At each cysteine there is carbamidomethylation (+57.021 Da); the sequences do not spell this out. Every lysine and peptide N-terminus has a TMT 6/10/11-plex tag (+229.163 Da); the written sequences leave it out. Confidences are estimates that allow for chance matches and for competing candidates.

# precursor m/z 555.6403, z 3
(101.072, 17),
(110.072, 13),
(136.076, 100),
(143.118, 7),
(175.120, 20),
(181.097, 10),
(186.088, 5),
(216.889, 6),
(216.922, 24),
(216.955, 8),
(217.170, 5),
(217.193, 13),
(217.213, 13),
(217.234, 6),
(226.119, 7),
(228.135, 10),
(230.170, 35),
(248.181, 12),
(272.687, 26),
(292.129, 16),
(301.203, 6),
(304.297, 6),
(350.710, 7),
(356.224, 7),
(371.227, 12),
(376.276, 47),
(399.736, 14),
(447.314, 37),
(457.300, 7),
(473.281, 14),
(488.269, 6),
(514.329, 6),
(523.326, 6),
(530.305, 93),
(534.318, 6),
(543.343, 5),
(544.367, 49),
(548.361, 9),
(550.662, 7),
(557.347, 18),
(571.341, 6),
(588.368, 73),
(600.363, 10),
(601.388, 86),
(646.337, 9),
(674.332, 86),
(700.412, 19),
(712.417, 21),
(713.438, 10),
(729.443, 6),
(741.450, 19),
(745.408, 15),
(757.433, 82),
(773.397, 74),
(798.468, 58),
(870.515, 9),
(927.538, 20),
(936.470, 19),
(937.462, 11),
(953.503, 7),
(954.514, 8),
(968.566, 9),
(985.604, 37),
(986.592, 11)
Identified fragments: 376.276: y1 +K, 447.314: y2 +A, 544.367: y3 +P, 272.687: y3++, 601.388: y4 +G, 301.203: y4++, 729.443: y5 +Q, 488.269: b3 +NGS, 674.332: b5 +GE, 773.397: b6 +V, 936.470: b7 +Y, 712.417: y5-NH3, 646.337: a5, 745.408: a6, 226.119: int(GPA), 101.072: Q immonium, 136.076: Y immonium, 230.170: cleaved tag
Interpretation: NGSGEVYQGPAK (prob. 99%)
Modifications: only the fixed ones
Formula: C67[13C]8H119N17[15N]2O23
Share of listed intensity explained: 45%
Protein match: Peroxisomal multifunctional enzyme type 2 (Hsd17b4, P97852)
Location: 669-680
Organism: Rattus norvegicus
Neutral mass: 1663.899 Da
Order taken from the database: N1-S3, G4-E5

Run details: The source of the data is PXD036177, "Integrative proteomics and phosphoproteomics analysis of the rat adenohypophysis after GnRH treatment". Taxon: Rattus norvegicus. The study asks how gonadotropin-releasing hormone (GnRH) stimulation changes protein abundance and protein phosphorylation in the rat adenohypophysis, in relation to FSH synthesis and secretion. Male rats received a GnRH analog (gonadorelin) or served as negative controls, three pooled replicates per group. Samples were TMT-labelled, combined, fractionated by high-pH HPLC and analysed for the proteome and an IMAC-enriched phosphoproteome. The sample: material: adenohypophysis; multiplexed conditions: negative control and GnRH (gonadorelin) treated. Proteolytic enzyme: trypsin. Measured on Q Exactive HF (HCD).